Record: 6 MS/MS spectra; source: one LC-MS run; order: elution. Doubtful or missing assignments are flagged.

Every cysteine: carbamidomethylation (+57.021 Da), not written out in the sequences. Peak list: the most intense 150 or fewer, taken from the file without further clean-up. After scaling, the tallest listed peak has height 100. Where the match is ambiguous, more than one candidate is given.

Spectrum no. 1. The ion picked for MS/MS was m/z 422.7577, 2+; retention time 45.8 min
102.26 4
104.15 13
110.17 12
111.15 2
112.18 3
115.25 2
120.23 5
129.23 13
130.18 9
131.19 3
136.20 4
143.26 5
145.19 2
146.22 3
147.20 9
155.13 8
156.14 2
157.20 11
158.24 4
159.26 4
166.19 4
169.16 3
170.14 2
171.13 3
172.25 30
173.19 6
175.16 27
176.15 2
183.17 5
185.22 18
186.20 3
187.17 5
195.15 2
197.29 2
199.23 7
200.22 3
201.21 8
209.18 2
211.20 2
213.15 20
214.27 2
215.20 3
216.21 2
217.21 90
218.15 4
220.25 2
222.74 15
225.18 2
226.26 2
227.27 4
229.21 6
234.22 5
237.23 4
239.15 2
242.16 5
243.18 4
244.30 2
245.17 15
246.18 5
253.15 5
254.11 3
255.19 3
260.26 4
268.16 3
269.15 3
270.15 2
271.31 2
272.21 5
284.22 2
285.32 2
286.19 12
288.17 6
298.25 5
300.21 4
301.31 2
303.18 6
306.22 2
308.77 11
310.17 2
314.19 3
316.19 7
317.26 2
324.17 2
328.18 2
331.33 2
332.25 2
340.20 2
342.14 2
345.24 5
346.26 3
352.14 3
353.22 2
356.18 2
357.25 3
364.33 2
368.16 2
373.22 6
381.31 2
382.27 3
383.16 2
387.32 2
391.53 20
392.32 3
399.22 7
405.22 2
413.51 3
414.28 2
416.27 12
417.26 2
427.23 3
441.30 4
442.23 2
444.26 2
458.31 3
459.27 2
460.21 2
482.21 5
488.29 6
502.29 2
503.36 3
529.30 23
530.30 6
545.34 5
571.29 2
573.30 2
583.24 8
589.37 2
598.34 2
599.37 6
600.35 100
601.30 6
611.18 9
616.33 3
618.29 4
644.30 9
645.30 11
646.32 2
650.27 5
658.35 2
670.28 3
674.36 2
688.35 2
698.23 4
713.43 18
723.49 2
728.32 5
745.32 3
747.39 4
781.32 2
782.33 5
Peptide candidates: {"MIALIQR": "95%"}
Mass error: +0.9 ppm; Matched intensity: 36%
Labelled peaks: 175.16 (y1 +R), 303.18 (y2 +Q), 416.27 (y3 +I), 529.30 (y4 +L), 600.35 (y5 +A), 713.43 (y6 +I), 245.17 (b2 +MI), 316.19 (b3 +A), 286.19 (y2-NH3), 217.21 (a2), 288.17 (a3), 417.26 (y3 isotope), 530.30 (y4 isotope), 601.30 (y5 isotope)

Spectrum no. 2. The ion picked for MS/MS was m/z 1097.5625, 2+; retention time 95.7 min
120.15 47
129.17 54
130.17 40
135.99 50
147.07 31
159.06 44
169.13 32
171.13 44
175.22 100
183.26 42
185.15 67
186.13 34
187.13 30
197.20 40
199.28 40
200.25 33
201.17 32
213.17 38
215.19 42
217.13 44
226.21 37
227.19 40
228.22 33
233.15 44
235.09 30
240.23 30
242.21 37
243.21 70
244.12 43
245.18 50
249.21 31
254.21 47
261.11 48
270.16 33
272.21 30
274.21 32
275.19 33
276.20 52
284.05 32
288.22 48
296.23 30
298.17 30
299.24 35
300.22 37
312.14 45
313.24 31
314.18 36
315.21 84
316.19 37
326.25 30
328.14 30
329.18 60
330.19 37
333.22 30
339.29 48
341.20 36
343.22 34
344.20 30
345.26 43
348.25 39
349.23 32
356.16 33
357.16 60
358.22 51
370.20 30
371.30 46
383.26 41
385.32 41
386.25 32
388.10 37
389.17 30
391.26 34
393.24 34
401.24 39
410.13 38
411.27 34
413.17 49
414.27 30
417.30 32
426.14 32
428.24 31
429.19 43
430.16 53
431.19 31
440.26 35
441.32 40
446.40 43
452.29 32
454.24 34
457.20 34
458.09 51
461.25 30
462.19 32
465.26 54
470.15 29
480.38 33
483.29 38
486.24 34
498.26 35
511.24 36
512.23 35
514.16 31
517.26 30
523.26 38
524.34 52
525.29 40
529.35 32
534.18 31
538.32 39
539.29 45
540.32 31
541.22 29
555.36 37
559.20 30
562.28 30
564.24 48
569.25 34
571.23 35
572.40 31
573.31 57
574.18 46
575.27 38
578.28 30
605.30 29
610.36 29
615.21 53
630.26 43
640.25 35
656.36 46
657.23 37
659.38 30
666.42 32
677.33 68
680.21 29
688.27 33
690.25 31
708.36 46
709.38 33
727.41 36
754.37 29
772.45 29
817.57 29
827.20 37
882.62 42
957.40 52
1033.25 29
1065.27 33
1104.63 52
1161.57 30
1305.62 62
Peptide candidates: {"DAYDVLIVGSGPAGAAAAVYSAR": "90%"}
Mass error: +1.8 ppm; Matched intensity: 12%
Labelled peaks: 175.22 (y1 +R), 333.22 (y3 +SA), 666.42 (y6 +AVY), 1104.63 (y12), 1161.57 (y13 +G), 1305.62 (y15 +GS), 187.13 (b2 +DA), 465.26 (b4 +YD), 564.24 (b5 +V), 677.33 (b6 +L), 578.28 (y5-NH3), 169.13 (b2-H2O), 659.38 (b6-H2O), 772.45 (b7-H2O), 159.06 (a2), 135.99 (imm Y)

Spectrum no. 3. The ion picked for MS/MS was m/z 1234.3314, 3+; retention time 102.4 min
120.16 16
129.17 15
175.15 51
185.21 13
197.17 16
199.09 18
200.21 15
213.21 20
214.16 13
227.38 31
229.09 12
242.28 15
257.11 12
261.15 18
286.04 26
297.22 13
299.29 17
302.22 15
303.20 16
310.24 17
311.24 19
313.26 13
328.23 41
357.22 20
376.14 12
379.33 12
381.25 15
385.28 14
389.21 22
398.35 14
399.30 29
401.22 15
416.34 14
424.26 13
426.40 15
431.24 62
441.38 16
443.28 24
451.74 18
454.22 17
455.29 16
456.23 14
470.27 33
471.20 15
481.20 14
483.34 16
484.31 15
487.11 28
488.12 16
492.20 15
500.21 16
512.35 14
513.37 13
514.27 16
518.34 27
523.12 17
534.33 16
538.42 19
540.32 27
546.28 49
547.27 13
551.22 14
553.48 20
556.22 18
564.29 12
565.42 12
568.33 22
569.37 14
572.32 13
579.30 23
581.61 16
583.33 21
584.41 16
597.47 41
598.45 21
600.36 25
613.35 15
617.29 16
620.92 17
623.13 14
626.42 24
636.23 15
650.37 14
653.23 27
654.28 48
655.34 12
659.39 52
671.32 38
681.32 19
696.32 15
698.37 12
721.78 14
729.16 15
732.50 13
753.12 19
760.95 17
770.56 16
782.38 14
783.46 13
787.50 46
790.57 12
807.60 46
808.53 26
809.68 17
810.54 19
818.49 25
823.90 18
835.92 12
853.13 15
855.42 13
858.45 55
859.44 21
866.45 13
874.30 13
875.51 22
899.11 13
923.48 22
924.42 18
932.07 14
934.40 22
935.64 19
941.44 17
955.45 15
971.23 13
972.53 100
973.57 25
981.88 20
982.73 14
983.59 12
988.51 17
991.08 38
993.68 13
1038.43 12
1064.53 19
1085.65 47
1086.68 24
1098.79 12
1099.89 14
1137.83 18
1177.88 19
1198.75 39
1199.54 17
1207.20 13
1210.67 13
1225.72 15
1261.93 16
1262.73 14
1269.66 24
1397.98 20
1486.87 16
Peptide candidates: {"LDGNNVGEAALRPSQQVLLQAQQALLNAQIDQQR as its M+1 isotope": "90%"}
Matched intensity: 27%
Labelled peaks: 175.15 (y1 +R), 303.20 (y2 +Q), 431.24 (y3 +Q), 546.28 (y4 +D), 659.39 (y5 +I), 787.50 (y6 +Q), 858.45 (y7 +A), 972.53 (y8 +N), 1085.65 (y9 +L), 1198.75 (y10 +L), 1269.66 (y11 +A), 229.09 (b2 +LD), 514.27 (b5 +GNN), 613.35 (b6 +V), 941.44 (b10), 1210.67 (b12 +LR), 654.28 (b13++ +P), 875.51 (b17++), 932.07 (b18++ +L), 955.45 (y8-NH3), 782.38 (b8-NH3), 547.27 (y4 isotope), 859.44 (y7 isotope), 973.57 (y8 isotope), 1086.68 (y9 isotope)

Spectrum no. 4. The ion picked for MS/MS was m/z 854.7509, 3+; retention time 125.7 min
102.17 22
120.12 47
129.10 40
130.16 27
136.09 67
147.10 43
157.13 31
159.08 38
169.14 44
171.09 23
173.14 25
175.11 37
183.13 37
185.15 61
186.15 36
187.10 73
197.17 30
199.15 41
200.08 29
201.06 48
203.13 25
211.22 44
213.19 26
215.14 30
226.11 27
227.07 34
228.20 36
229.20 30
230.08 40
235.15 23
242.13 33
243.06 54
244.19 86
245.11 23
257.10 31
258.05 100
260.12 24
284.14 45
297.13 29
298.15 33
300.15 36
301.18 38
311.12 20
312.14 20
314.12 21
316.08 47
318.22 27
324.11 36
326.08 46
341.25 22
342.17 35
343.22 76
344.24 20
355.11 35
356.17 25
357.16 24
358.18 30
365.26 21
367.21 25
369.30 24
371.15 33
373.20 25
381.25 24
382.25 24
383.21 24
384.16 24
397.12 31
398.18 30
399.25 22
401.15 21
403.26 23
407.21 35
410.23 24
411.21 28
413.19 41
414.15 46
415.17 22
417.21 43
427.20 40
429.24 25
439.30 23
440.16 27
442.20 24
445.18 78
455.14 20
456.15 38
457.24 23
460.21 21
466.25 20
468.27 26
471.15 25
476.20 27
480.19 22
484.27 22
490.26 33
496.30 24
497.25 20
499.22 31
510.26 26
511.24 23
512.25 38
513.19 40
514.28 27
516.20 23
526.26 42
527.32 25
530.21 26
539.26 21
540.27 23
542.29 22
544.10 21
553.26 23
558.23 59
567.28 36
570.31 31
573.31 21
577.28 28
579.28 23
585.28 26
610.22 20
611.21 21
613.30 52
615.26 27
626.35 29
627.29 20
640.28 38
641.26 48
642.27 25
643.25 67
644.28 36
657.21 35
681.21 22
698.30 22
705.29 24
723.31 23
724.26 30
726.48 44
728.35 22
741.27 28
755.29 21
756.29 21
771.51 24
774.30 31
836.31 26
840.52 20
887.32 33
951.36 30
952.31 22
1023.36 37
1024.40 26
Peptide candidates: unknown

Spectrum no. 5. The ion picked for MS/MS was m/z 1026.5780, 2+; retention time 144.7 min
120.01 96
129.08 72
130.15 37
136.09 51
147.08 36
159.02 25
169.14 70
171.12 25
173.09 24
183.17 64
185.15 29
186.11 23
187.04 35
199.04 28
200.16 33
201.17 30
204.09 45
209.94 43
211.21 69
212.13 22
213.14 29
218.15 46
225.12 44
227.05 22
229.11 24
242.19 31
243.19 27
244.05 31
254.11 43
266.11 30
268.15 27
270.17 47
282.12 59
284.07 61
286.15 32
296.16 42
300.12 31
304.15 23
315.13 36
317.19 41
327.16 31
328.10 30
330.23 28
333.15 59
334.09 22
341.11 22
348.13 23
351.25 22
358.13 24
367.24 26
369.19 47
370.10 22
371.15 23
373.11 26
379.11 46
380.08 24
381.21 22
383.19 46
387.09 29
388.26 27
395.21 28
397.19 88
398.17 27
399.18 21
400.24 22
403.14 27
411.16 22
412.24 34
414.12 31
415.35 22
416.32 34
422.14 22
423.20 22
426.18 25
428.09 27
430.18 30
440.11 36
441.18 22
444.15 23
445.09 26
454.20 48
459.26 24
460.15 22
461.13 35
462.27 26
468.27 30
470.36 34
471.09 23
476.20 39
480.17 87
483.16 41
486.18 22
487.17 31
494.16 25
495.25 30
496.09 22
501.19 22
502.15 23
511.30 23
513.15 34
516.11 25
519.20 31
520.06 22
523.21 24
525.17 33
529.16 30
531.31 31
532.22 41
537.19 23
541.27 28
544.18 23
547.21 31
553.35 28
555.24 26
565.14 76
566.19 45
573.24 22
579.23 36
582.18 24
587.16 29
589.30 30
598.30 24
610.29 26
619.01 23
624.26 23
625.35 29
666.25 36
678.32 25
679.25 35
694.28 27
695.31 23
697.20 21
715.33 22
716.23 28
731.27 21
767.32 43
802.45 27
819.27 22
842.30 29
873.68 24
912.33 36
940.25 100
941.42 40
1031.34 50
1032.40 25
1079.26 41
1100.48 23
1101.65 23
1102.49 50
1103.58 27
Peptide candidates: no peptide assigned

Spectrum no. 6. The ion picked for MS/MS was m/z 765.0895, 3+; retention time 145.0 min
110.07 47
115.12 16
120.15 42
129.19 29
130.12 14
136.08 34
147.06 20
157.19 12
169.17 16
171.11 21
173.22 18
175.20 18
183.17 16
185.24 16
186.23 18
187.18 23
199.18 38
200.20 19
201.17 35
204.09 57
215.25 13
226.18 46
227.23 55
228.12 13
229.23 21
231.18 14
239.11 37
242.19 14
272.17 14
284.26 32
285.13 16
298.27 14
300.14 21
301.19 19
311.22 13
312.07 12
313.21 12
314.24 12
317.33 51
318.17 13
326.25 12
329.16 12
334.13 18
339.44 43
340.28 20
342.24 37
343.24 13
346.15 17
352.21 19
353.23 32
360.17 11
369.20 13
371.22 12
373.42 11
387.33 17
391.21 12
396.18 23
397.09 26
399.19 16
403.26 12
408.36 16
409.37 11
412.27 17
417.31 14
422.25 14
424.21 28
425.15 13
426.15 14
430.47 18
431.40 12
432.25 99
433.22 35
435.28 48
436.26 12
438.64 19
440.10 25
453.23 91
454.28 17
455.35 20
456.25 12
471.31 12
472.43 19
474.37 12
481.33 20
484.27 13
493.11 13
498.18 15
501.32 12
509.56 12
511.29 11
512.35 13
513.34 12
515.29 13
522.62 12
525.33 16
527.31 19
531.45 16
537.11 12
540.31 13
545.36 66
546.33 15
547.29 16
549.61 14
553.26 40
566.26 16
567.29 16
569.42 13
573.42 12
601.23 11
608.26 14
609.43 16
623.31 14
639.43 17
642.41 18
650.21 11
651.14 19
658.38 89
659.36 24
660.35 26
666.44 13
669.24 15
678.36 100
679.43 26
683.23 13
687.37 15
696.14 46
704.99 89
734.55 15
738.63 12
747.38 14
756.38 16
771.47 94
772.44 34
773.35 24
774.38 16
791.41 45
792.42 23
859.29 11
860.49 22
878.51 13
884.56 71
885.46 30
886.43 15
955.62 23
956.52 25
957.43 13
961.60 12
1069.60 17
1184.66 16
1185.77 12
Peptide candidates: no reliable match

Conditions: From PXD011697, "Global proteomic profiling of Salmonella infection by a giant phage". Sample organism: Salmonella phage SPN3US. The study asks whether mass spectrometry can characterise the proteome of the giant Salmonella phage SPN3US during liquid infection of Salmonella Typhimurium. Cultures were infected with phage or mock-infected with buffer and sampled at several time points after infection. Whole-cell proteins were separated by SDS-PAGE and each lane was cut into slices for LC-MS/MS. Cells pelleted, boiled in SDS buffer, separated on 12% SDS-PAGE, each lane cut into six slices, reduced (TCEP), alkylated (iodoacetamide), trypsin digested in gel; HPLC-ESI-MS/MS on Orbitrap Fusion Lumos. Recorded for this sample: material: cells; medium: M9CA medium with glucose. For digestion, trypsin was used. The instrument used was Orbitrap Fusion Lumos. Fragments were measured at unit resolution, so match them within 0.5 m/z.